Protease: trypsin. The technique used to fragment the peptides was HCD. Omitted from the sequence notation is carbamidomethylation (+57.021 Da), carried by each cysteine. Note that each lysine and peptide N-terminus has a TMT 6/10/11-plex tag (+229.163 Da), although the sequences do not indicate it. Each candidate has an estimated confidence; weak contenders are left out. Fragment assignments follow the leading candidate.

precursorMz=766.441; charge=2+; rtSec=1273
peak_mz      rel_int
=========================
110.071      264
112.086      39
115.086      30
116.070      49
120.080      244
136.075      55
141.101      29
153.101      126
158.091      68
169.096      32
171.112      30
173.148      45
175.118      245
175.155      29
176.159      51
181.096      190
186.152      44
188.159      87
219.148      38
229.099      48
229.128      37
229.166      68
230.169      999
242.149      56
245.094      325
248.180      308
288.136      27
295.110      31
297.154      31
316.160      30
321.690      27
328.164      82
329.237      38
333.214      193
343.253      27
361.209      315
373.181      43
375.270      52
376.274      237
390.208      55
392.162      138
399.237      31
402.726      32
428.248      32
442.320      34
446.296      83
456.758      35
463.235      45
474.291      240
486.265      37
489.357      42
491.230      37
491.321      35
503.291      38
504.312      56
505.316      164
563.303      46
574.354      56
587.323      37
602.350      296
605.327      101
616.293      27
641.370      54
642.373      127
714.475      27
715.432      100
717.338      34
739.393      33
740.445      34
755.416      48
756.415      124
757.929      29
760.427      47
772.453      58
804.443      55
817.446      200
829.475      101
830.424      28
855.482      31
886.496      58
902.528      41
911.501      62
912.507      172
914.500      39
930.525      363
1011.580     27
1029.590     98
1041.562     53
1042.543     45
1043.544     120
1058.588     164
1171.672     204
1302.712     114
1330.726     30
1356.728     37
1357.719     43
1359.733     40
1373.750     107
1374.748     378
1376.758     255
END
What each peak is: [(175.118, "y1 +R"), (390.208, "y4 +GSA"), (503.291, "y5 +I"), (760.427, "y8 +GTV"), (817.446, "y9 +G"), (1058.588, "y11 +QL"), (1171.672, "y12 +L"), (361.209, "b1 +M"), (474.291, "b2 +L"), (602.350, "b3 +Q"), (715.432, "b4 +L"), (772.453, "b5 +G"), (829.475, "b6 +G"), (930.525, "b7 +T"), (1029.590, "b8 +V"), (158.091, "y1-17"), (229.128, "y2-17"), (316.160, "y3-17"), (373.181, "y4-17"), (486.265, "y5-17"), (1041.562, "y11-17"), (912.507, "b7-18"), (1011.580, "b8-18"), (333.214, "a1"), (446.296, "a2"), (574.354, "a3"), (902.528, "a7"), (757.929, "precursor-17(2+)"), (112.086, "immonium R-17"), (230.169, "tag ion")]
Suggested sequence: MLQLGGTVIGSAR
Certainty: very strong
Molecular formula: C63[13C]4H119N18[15N]O19S | Share of listed intensity explained: 45% | Bonds covered: 10 of 12 | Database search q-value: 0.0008 | Termini: one end was not made by the enzyme